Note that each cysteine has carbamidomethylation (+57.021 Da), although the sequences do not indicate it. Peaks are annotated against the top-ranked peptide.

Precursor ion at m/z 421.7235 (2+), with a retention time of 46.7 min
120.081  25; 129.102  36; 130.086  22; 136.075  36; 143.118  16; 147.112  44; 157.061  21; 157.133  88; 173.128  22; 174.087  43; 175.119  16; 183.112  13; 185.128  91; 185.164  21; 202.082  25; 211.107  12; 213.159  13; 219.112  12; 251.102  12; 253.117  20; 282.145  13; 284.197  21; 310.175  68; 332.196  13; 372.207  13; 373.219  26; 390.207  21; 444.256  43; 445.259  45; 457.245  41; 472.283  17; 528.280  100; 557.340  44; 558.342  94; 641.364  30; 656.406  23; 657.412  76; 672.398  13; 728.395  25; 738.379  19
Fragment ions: 147.112 is y1 +K, 310.175 is y2 +Y, 457.245 is y3 +F, 528.280 is y4 +A, 641.364 is y5 +L, 728.395 is y6 +S, 202.082 is b2 +NS, 129.102 is y1-H2O, 130.086 is y1-NH3, 174.087 is a2, 332.196 is internal LAF, 120.081 is imm(F), 136.075 is imm(Y)
Best hit: NSLAFYK (confidence 99%)
Chemical formula: C40H59N9O11
Mass error: -1.1 ppm
Share of listed intensity explained: 38%
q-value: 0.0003
Neutral mass: 841.432 Da
Residues the ladder does not order: none

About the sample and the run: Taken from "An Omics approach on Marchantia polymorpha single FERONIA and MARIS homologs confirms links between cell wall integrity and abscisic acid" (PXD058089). Material from Marchantia polymorpha was analysed. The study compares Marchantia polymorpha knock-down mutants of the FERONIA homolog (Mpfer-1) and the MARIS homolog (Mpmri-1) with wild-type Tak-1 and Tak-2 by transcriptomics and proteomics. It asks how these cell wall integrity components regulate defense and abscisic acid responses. Proteins were proteolysed with trypsin. Data were collected with HCD fragmentation on Q Exactive Plus.